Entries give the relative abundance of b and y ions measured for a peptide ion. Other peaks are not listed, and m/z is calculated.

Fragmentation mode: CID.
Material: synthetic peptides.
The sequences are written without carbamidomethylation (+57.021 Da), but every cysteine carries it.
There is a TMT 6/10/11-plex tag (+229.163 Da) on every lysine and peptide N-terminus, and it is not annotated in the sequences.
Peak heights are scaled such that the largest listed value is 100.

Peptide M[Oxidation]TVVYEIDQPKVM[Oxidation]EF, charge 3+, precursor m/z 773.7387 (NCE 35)
[1324.666, 12] <b9>; [1238.629, 7] <y8>; [1196.607, 12] <b8>; [1123.602, 11] <y7>; [1081.580, 25] <b7>
[1077.565, 4] <b14(2+)>; [1013.044, 41] <b13(2+)>; [995.543, 66] <y6>; [968.496, 50] <b6>; [939.526, 80] <b12(2+)>
[921.481, 2] <y13(2+)>; [898.491, 5] <y5>; [889.992, 36] <b11(2+)>; [871.947, 2] <y12(2+)>; [839.453, 18] <b5>
[822.413, 4] <y11(2+)>; [740.881, 12] <y10(2+)>; [676.390, 62] <b4>; [619.818, 11] <y8(2+)>; [577.322, 11] <b3>
[562.305, 41] <y7(2+)>; [541.233, 29] <y4>; [498.275, 43] <y6(2+)>; [478.253, 4] <b2>; [442.164, 100] <y3>
[295.129, 4] <y2>

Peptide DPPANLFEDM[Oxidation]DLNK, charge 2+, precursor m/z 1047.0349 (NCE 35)
[1748.873, 46] <y13>; [1717.794, 2] <b13>; [1651.820, 2] <y12>; [1603.751, 2] <b12>; [1554.767, 3] <y11>
[1490.667, 18] <b11>; [1483.730, 4] <y10>; [1369.687, 4] <y9>; [1256.603, 7] <y8>; [1228.605, 31] <b9>
[1113.578, 9] <b8>; [1109.535, 5] <y7>; [984.535, 10] <b7>; [980.492, 9] <y6>; [874.940, 100] <y13(2+)>
[865.465, 21] <y5>; [837.467, 10] <b6>; [826.414, 2] <y12(2+)>; [724.383, 8] <b5>; [718.430, 4] <y4>
[610.340, 3] <b4>; [603.403, 40] <y3>; [490.319, 5] <y2>; [442.250, 2] <b2>; [376.276, 7] <y1>
[345.197, 44] <b1>

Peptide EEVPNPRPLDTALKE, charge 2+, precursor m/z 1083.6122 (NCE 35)
[1808.011, 1] <y14>; [1678.969, 6] <y13>; [1661.906, 6] <b13>; [1579.901, 15] <y12>; [1548.822, 2] <b12>
[1482.848, 1] <y11>; [1477.785, 1] <b11>; [1376.737, 78] <b10>; [1368.805, 10] <y10>; [1261.710, 3] <b9>
[1115.651, 13] <y8>; [1051.573, 11] <b7>; [1018.598, 15] <y7>; [1010.086, 57] <b14(2+)>; [905.514, 9] <y6>
[904.509, 27] <y14(2+)>; [895.472, 12] <b6>; [839.988, 56] <y13(2+)>; [831.457, 7] <b13(2+)>; [798.419, 13] <b5>
[790.487, 100] <y5>; [774.915, 2] <b12(2+)>; [739.396, 1] <b11(2+)>; [689.440, 12] <y4>; [684.377, 4] <b4>
[618.402, 7] <y3>; [587.324, 21] <b3>; [505.318, 8] <y2>; [488.255, 23] <b2>; [359.213, 4] <b1>

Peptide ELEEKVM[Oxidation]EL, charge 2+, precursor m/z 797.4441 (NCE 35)
[1235.675, 3] <y8>; [1186.708, 3] <b6>; [1122.591, 2] <y7>; [1087.640, 2] <b5>; [993.549, 6] <y6>
[864.506, 4] <y5>; [731.897, 42] <b8(2+)>; [730.382, 8] <b4>; [667.375, 100] <b7(2+)>; [601.339, 9] <b3>
[593.858, 17] <b6(2+)>; [544.324, 13] <b5(2+)>; [497.278, 4] <y6(2+)>; [472.297, 4] <b2>; [408.180, 1] <y3>
[359.213, 8] <b1>

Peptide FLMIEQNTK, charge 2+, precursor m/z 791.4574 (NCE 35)
[1206.639, 39] <b8>; [1205.676, 63] <y8>; [1105.591, 18] <b7>; [1092.592, 79] <y7>; [991.548, 27] <b6>
[961.552, 75] <y6>; [863.490, 70] <b5>; [848.468, 84] <y5>; [734.447, 67] <b4>; [719.425, 62] <y4>
[621.363, 100] <b3>; [591.366, 35] <y3>; [546.800, 2] <y7(2+)>; [490.323, 73] <b2>; [477.323, 23] <y2>
[377.239, 59] <b1>; [376.276, 44] <y1>

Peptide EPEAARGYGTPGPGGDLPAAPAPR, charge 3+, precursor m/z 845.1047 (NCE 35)
[1741.834, 1] <b16>; [1650.823, 3] <y18>; [1512.764, 1] <b13>; [1430.739, 1] <y16>; [1415.712, 2] <b12>
[1373.717, 1] <y15>; [1272.670, 15] <y14>; [1261.637, 7] <b10>; [1180.098, 6] <b23(2+)>; [1175.617, 5] <y13>
[1160.590, 1] <b9>; [1131.571, 5] <b22(2+)>; [1118.595, 6] <y12>; [1103.568, 2] <b8>; [1088.051, 54] <y23(2+)>
[1047.526, 11] <b20(2+)>; [1039.524, 2] <y22(2+)>; [1021.543, 3] <y11>; [1012.008, 8] <b19(2+)>; [976.489, 2] <b18(2+)>
[975.003, 10] <y21(2+)>; [964.521, 3] <y10>; [939.484, 1] <y20(2+)>; [927.963, 11] <b17(2+)>; [907.500, 3] <y9>
[903.966, 2] <y19(2+)>; [883.484, 1] <b6>; [871.421, 72] <b16(2+)>; [825.915, 2] <y18(2+)>; [813.907, 6] <b15(2+)>
[797.405, 1] <y17(2+)>; [792.473, 100] <y8>; [785.397, 4] <b14(2+)>; [756.886, 2] <b13(2+)>; [727.382, 4] <b5>
[708.359, 7] <b12(2+)>; [679.389, 24] <y7>; [656.345, 4] <b4>; [636.838, 15] <y14(2+)>; [631.322, 9] <b10(2+)>
[588.312, 1] <y13(2+)>; [585.308, 10] <b3>; [582.336, 2] <y6>; [580.799, 3] <b9(2+)>; [559.801, 4] <y12(2+)>
[552.288, 2] <b8(2+)>; [511.299, 3] <y5>; [442.245, 5] <b6(2+)>; [440.262, 7] <y4>; [359.213, 24] <b1>
[272.172, 1] <y2>

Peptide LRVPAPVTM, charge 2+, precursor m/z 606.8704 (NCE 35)
[1063.682, 5] <b8>; [962.635, 47] <b7>; [870.487, 8] <y8>; [863.566, 2] <b6>; [766.514, 49] <b5>
[714.385, 4] <y7>; [695.477, 2] <b4>; [615.317, 4] <y6>; [532.345, 100] <b8(2+)>; [518.264, 42] <y5>
[499.355, 17] <b2>; [481.821, 91] <b7(2+)>; [447.227, 19] <y4>; [432.287, 79] <b6(2+)>; [383.760, 20] <b5(2+)>
[348.242, 4] <b4(2+)>; [343.254, 4] <b1>; [251.106, 28] <y2>

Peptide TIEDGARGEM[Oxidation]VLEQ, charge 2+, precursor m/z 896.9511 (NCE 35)
[1646.826, 2] <b13>; [1517.783, 3] <b12>; [1462.684, 3] <y13>; [1404.699, 3] <b11>; [1349.600, 3] <y12>
[1305.631, 3] <b10>; [1220.558, 7] <y11>; [1158.595, 7] <b9>; [1105.531, 51] <y10>; [1048.509, 1] <y9>
[977.472, 3] <y8>; [972.531, 7] <b7>; [823.917, 100] <b13(2+)>; [821.371, 3] <y7>; [816.430, 4] <b6>
[759.395, 21] <b12(2+)>; [745.393, 4] <b5>; [702.853, 9] <b11(2+)>; [688.371, 85] <b4>; [675.304, 1] <y12(2+)>
[653.319, 6] <b10(2+)>; [635.307, 3] <y5>; [579.801, 5] <b9(2+)>; [573.345, 10] <b3>; [515.280, 3] <b8(2+)>
[489.240, 1] <y8(2+)>; [486.769, 2] <b7(2+)>; [444.302, 4] <b2>; [331.218, 4] <b1>

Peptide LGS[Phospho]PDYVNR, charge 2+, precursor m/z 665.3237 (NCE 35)
[1155.528, 6] <b8>; [1041.486, 5] <b7>; [987.393, 3] <y8>; [942.417, 7] <b6>; [930.372, 1] <y7>
[779.354, 28] <b5>; [763.373, 100] <y6>; [567.274, 7] <b3>; [551.294, 65] <y4>; [494.200, 2] <y8(2+)>
[465.689, 5] <y7(2+)>; [400.276, 5] <b2>; [388.230, 8] <y3>; [343.254, 6] <b1>; [289.162, 3] <y2>

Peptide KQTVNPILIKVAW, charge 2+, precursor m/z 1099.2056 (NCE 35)
[1610.983, 7] <y12>; [1482.925, 12] <y11>; [1465.951, 17] <b9>; [1381.877, 4] <y10>; [1352.867, 16] <b8>
[1282.808, 12] <y9>; [1239.782, 13] <b7>; [1168.766, 18] <y8>; [1126.698, 4] <b6>; [1071.713, 4] <y7>
[1029.646, 29] <b5>; [997.161, 100] <b12(2+)>; [961.642, 64] <b11(2+)>; [958.629, 11] <y6>; [915.603, 14] <b4>
[912.108, 70] <b10(2+)>; [845.545, 10] <y5>; [816.534, 8] <b3>; [733.479, 7] <b9(2+)>; [732.461, 17] <y4>
[715.487, 8] <b2>; [676.937, 8] <b8(2+)>; [641.908, 1] <y9(2+)>; [620.395, 3] <b7(2+)>; [587.428, 11] <b1>
[563.853, 3] <b6(2+)>